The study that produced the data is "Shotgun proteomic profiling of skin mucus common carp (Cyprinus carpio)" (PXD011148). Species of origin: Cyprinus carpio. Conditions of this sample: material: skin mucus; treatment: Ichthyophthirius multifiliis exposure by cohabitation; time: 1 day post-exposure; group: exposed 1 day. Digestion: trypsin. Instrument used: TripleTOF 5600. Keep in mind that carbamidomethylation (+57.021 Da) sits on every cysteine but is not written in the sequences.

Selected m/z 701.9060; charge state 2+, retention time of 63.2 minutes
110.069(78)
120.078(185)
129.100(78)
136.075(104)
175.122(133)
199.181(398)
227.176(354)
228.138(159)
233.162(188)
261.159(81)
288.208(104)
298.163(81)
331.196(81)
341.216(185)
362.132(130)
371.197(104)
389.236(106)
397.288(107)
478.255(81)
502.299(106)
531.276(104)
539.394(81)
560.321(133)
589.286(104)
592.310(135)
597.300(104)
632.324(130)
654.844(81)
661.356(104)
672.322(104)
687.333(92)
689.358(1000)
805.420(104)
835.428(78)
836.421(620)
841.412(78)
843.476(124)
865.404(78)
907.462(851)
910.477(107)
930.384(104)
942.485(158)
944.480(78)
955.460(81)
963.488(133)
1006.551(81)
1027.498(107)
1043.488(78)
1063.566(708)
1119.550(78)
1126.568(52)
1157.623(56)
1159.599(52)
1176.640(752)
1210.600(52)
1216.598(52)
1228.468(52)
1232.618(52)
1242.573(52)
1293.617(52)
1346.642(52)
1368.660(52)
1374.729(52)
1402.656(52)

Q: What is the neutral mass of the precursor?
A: 1401.797 Da, which is the difference m/z − 1.00728 multiplied by 2.

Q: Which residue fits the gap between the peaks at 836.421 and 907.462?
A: The two peaks differ by 71.041; this matches alanine (A), residue mass 71.037.

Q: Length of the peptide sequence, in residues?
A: It contains 14 residues.

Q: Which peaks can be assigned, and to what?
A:
175.122  y1
592.310  y6
689.358  y7
836.421  y8
907.462  y9
1006.551  y10
1063.566  y11
1176.640  y12
227.176  b2
397.288  b4
672.322  y7-17
1159.599  y12-17
199.181  a2
228.138  internal-GVA
371.197  internal-PTAT
120.078  imm. F

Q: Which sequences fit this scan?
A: IIIGVAFPTATSGR (99%)

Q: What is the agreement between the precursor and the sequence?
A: Against the calculated m/z of 701.9063, the error is -0.4 ppm.